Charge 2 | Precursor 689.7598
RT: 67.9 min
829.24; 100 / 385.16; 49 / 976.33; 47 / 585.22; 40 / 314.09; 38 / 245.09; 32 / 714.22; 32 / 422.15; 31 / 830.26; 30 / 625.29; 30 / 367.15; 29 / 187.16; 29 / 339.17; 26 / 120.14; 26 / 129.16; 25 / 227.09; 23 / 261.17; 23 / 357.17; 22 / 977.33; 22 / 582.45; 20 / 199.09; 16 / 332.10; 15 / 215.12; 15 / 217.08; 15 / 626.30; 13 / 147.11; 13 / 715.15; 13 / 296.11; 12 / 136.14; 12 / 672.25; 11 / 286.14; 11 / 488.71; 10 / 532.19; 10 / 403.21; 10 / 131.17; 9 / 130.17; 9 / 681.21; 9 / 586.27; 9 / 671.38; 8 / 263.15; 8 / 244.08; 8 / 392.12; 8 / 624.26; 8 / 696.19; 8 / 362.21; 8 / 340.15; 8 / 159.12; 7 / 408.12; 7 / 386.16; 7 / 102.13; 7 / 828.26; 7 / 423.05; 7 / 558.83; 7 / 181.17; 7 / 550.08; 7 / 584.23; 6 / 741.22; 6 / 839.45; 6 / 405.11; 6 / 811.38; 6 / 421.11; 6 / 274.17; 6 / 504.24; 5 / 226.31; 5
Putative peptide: EDSAFDEYC[Carbamidomethyl]N[Deamidated]K
Probability: 95%
Not ruled out: none
Elemental formula: C57H79N13O25S
Share of listed intensity explained: 65%
Bonds covered: 9 of 10
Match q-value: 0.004
Observed mass: 1377.505 Da
Stretches of unproven order: C9-N10
Fragment assignments:
| m/z | ion |
|---|---|
| 147.11 | y1 +K |
| 422.15 | y3 +C[Carbamidomethyl]N[Deamidated] |
| 585.22 | y4 +Y |
| 714.22 | y5 +E |
| 829.24 | y6 +D |
| 976.33 | y7 +F |
| 488.71 | y7(2+) |
| 625.29 | y10(2+) +DSA |
| 245.09 | b2 +ED |
| 332.10 | b3 +S |
| 403.21 | b4 +A |
| 550.08 | b5 +F |
| 129.16 | y1-H2O |
| 244.08 | y2-H2O |
| 405.11 | y3-NH3 |
| 696.19 | y5-H2O |
| 811.38 | y6-H2O |
| 558.83 | y9-H2O(2+) |
| 227.09 | b2-H2O |
| 314.09 | b3-H2O |
| 385.16 | b4-H2O |
| 532.19 | b5-H2O |
| 102.13 | a1 |
| 217.08 | a2 |
| 120.14 | imm F |
| 136.14 | imm Y |
| 386.16 | b4-H2O iso1 |
| 423.05 | y3 iso1 |
| 586.27 | y4 iso1 |
| 715.15 | y5 iso1 |
| 830.26 | y6 iso1 |
| 977.33 | y7 iso1 |

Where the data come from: Protease for the digest: trypsin. Fragmentation was done with HCD. Low-resolution MS/MS; allow 0.5 m/z on fragment masses.